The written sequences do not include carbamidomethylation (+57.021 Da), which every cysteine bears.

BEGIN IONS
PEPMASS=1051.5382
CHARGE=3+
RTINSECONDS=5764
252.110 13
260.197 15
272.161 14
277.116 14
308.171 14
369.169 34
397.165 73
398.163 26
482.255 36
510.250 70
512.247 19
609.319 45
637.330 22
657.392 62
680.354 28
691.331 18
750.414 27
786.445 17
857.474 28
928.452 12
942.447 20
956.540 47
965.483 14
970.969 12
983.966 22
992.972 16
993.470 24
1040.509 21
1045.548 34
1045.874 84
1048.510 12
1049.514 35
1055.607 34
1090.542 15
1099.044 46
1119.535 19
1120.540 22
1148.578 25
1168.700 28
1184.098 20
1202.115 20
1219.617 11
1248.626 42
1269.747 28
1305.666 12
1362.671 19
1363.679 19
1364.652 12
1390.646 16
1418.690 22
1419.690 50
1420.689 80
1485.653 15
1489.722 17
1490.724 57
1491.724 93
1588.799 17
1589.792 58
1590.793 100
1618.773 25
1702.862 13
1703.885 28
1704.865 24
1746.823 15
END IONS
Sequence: TAVIDHISHDVSDLDQHTLVVAEPSNVIK
Reliability: 0.90
Mods: none; Formula: C137H222N38O47; Precursor mass error: -7.0 ppm; From protein: Dolichyl-diphosphooligosaccharide--protein glycosyltransferase 48 kDa subunit (NEMVEDRAFT_v1g186036, A7S5W3); Position in protein: 137-165; Organism: Nematostella vectensis; Order taken from the database: T1-V3, I4-H6, S8-D13, L14-D15, P24-V27, I28-K29
Fragment ions:
| m/z | ion |
|---|---|
| 260.197 | y2+ |
| 272.161 | b3+ |
| 482.255 | b5-H2O+ |
| 637.330 | b6+ |
| 657.392 | y6+ |
| 750.414 | b7+ |
| 786.445 | y7+ |
| 857.474 | y8+ |
| 942.447 | b17++ |
| 956.540 | y9+ |
| 983.966 | b18-H2O++ |
| 992.972 | b18++ |
| 993.470 | b18++ iso1 |
| 1040.509 | b19-H2O++ |
| 1045.548 | precursor-H2O+++ |
| 1045.874 | precursor-NH3+++ |
| 1049.514 | b19++ |
| 1055.607 | y10+ |
| 1090.542 | b20-NH3++ |
| 1099.044 | b20++ |
| 1148.578 | b21++ |
| 1168.700 | y11+ |
| 1184.098 | b22++ |
| 1202.115 | y22++ |
| 1248.626 | b23++ |
| 1269.747 | y12+ |
| 1362.671 | a13+ |
| 1363.679 | a13+ iso1 |
| 1390.646 | b13+ |
| 1618.773 | b15+ |
| 1746.823 | b16+ |

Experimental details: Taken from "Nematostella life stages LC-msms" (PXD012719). The analysed material came from Nematostella vectensis. The proteins were cleaved with trypsin. Mass spectrometer: Q Exactive. Fragmentation method: HCD.